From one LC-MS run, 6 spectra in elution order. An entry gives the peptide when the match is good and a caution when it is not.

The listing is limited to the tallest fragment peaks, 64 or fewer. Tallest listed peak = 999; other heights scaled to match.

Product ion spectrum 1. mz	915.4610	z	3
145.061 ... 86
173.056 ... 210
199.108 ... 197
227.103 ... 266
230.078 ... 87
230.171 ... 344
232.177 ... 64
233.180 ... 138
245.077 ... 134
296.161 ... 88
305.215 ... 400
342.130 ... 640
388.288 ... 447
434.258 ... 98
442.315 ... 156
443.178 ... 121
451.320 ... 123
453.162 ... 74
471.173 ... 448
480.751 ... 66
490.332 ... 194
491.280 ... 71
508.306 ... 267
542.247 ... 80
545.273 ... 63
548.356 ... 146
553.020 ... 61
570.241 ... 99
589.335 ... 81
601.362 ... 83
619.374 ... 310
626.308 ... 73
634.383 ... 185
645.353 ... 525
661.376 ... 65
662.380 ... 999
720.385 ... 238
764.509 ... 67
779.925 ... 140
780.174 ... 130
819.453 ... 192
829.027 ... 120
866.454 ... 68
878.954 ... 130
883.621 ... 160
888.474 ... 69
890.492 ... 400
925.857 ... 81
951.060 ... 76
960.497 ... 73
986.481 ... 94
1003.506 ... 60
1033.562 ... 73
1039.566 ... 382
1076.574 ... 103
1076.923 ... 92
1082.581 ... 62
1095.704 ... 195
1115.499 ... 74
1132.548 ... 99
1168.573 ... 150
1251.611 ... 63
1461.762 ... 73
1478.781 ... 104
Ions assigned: 1168.57 [y11]; 720.39 [b4]; 819.45 [b5]; 890.49 [b6]; 1251.61 [y12-H3PO4]; 626.31 [y12-H3PO4++]; 1461.76 [y14-H3PO4]; 878.95 [y17-H3PO4++]; 1132.55 [y21-H2O++]; 305.22 [whole tag]
Match: [TMTpro]-GTQEVAPPTPLT[Phospho]PTSHTANTSPR 45% / something unlisted 55%
Neutral mass: 2743.361 Da

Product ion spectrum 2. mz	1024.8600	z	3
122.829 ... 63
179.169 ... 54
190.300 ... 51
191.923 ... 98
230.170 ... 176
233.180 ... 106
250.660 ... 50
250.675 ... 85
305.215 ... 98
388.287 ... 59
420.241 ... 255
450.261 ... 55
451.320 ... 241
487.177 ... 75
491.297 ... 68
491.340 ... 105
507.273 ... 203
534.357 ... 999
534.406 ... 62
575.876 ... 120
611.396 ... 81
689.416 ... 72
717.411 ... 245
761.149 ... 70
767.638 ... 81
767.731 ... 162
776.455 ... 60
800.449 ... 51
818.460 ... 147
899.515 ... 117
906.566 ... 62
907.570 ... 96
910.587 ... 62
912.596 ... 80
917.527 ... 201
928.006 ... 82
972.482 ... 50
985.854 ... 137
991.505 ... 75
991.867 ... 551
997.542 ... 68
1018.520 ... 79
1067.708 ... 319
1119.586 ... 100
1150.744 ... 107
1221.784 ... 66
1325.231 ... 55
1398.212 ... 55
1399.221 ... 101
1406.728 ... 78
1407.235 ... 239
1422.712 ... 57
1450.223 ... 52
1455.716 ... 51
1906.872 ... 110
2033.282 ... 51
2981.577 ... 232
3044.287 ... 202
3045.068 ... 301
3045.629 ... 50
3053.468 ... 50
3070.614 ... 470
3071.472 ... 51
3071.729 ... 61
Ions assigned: 451.32 [y1]; 1067.71 [y4]; 534.36 [y4++]; 420.24 [b1]; 507.27 [b2]; 717.41 [b4]; 818.46 [b5]; 917.53 [b6]; 1119.59 [b8]; 1150.74 [y5-H3PO4]; 575.88 [y5-H3PO4++]; 1221.78 [y6-H3PO4]; 611.40 [y6-H3PO4++]; 776.46 [y9-H3PO4++]; 928.01 [y12-H3PO4++]; 800.45 [b5-H2O]; 899.52 [b6-H2O]; 1906.87 [b16-H3PO4]; 689.42 [a4]; 991.87 [p-H3PO4+++]; 1018.52 [p-H2O+++]; 305.22 [whole tag]
Match: [TMTpro]-DSPITVSDSSESNEAT[Phospho]PSK[TMTpro]K[TMTpro] at M+1 99%
Monoisotopic mass: 3070.5529 Da
Bond coverage: 8 of 19
From protein: NACHT and WD repeat domain-containing protein 2 (Nwd2, Q6P5U7)
Neutral mass: 3071.558 Da (M+1 peak)
Residues whose order the peaks leave open: P3-I4, S7-D8, S9-T16, P17-K19

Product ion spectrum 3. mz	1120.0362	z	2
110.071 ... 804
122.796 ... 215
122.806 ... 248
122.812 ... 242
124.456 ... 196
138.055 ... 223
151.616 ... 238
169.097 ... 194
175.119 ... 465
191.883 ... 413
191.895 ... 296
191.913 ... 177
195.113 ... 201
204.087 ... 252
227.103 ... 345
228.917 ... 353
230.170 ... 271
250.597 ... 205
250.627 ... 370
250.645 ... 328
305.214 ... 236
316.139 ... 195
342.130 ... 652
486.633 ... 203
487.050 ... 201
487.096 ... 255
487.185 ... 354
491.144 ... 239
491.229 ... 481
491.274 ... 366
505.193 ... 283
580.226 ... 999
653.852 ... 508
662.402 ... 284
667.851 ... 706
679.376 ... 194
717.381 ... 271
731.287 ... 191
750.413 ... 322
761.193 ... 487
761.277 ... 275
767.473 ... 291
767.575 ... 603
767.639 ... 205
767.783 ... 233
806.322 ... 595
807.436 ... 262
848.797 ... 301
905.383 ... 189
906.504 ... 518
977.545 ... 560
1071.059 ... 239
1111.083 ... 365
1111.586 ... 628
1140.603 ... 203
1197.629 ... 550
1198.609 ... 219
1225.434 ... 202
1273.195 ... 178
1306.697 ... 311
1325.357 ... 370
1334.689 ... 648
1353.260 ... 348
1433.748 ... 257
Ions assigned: 580.23 [y5]; 806.32 [y7]; 905.38 [y8]; 679.38 [b3]; 750.41 [b4]; 807.44 [b5]; 906.50 [b6]; 977.55 [b7]; 1140.60 [b8]; 1197.63 [b9]; 1334.69 [b10]; 667.85 [b10++]; 1433.75 [b11]; 717.38 [b11++]; 1306.70 [a10]; 342.13 [internal PED]; 505.19 [internal PEDY]; 731.29 [internal PEPEDY]; 110.07 [Imm-H]; 305.21 [whole tag]
Match: [TMTpro]-C[Carbamidomethyl]TIAGVAYGHVPEPEDYG 99%
Monoisotopic mass: 2238.0588 Da
Mass error: -0.4 ppm
Bond coverage: 10 of 17
From protein: Phospholipid-transporting ATPase IA (Atp8a1, P70704)
Neutral mass: 2238.058 Da
Residues whose order the peaks leave open: C1-I3, P12-E13, P14-G18

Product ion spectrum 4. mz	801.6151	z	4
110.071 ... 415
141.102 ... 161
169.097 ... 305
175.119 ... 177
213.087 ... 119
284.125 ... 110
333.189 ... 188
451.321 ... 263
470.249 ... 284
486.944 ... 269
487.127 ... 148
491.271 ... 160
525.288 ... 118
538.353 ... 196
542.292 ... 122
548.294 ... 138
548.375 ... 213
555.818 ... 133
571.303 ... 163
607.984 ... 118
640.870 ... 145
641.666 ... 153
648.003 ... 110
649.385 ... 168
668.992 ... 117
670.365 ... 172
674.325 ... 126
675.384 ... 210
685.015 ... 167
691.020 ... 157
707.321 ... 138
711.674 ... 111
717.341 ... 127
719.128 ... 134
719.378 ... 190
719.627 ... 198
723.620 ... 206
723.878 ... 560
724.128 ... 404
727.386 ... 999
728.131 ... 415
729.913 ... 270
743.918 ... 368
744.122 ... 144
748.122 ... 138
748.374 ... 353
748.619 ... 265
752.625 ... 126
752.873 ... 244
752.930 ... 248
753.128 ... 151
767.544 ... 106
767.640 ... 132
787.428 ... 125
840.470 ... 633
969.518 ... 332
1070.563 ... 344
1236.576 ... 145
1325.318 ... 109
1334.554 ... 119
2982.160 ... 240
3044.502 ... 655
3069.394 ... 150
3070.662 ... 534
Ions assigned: 175.12 [y1]; 333.19 [y3]; 470.25 [y4]; 670.37 [y6]; 727.39 [y7]; 840.47 [y8]; 969.52 [y9]; 1070.56 [y10]; 555.82 [b6++]; 640.87 [b8++]; 675.38 [b9-H3PO4++]; 743.92 [b10-H3PO4++]; 787.43 [b11-H3PO4++]; 110.07 [Imm-H]
Match: [TMTpro]-LRPYFEGLS[Phospho]HSS[Phospho]S[Phospho]QTEIGSIHSAR 75% / [TMTpro]-LRPYFEGLS[Phospho]HS[Phospho]SS[Phospho]QTEIGSIHSAR 5% / [TMTpro]-LRPYFEGLS[Phospho]HS[Phospho]S[Phospho]SQTEIGSIHSAR 5% / something unlisted 15%
These differ only in where the modification sits.
From protein: Phosphofurin acidic cluster sorting protein 2 (Pacs2, Q3V3Q7)
Neutral mass: 3202.431 Da

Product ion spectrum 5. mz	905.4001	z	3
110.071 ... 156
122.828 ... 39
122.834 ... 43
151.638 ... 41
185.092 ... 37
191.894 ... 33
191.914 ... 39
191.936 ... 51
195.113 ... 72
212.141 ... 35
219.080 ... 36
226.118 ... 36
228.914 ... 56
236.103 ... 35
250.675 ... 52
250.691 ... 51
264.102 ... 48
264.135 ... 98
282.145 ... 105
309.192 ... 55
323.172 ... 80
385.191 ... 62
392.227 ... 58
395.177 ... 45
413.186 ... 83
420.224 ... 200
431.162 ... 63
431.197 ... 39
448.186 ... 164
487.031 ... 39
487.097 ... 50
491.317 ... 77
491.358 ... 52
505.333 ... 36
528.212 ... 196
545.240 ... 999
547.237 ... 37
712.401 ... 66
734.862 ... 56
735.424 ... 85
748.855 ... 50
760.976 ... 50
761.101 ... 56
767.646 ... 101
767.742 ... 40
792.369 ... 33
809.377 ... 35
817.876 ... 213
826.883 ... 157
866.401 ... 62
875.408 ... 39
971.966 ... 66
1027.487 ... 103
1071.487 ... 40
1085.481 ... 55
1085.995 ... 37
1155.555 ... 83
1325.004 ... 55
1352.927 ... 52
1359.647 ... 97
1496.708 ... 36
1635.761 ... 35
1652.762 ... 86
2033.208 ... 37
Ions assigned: 264.10 [y2]; 448.19 [y4]; 545.24 [y5]; 505.33 [b2]; 735.42 [b4]; 1155.56 [b8]; 1359.65 [b10]; 1496.71 [b11]; 748.86 [b11++]; 792.37 [b12++]; 1085.48 [b17++]; 431.16 [y4-NH3]; 528.21 [y5-NH3]; 1652.76 [b13-H3PO4]; 826.88 [b13-H3PO4++]; 875.41 [b14-H3PO4++]; 185.09 [internal PS]; 195.11 [internal PP]; 219.08 [internal MS]; 226.12 [internal PQ]; 264.14 [internal PPS-H2O]; 282.15 [internal PPS]; 323.17 [internal PPQ]; 413.19 [internal PPSM]; 420.22 [internal PPPQ]; 110.07 [Imm-H]
Match: [TMTpro]-SLTEMSSDFGHSS[Phospho]PPPQPPSMN 95%
Monoisotopic mass: 2713.1726 Da
Mass error: +2.2 ppm
Bond coverage: 9 of 21
From protein: Ubiquitin carboxyl-terminal hydrolase CYLD (Cyld, Q80TQ2)
Neutral mass: 2713.178 Da
Residues whose order the peaks leave open: S1-L2, T3-E4, M5-D8, F9-G10, S13-Q17, P19-S20, M21-N22

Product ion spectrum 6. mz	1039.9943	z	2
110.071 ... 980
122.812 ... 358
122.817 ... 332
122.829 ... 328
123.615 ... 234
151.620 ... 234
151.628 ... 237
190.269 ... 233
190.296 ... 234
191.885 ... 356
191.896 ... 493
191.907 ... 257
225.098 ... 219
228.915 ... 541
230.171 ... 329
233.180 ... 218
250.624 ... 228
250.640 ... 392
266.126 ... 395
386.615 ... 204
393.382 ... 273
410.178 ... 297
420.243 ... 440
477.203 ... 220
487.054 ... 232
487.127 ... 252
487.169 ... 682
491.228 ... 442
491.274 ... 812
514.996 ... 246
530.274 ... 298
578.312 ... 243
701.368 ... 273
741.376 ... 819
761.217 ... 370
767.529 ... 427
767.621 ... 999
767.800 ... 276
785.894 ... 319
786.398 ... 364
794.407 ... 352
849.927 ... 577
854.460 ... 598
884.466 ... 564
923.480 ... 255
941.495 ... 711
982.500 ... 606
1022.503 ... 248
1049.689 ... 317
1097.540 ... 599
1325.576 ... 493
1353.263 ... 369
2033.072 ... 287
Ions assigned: 530.27 [y4]; 884.47 [y8]; 420.24 [b1]; 578.31 [b3]; 741.38 [b4]; 854.46 [b5]; 941.50 [b6]; 923.48 [b6-H2O]; 1097.54 [b8-H3PO4]; 410.18 [internal GSHQ]; 110.07 [Imm-H]
Match: [TMTpro]-DSAYISSS[Phospho]PLGSHQVF 75% / [TMTpro]-DSAYISS[Phospho]SPLGSHQVF 15%
These differ only in where the modification sits.
From protein: Protein TANC2 (Tanc2, A2A690)
Neutral mass: 2077.974 Da

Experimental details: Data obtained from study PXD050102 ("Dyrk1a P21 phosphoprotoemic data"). The material is from Mus musculus. Conditions of this sample: material: whole brain; time: postnatal day 21; extract: phosphopeptide immunoaffinity enrichment. Protease used: trypsin. Acquisition details: instrument Orbitrap Fusion, fragmentation HCD.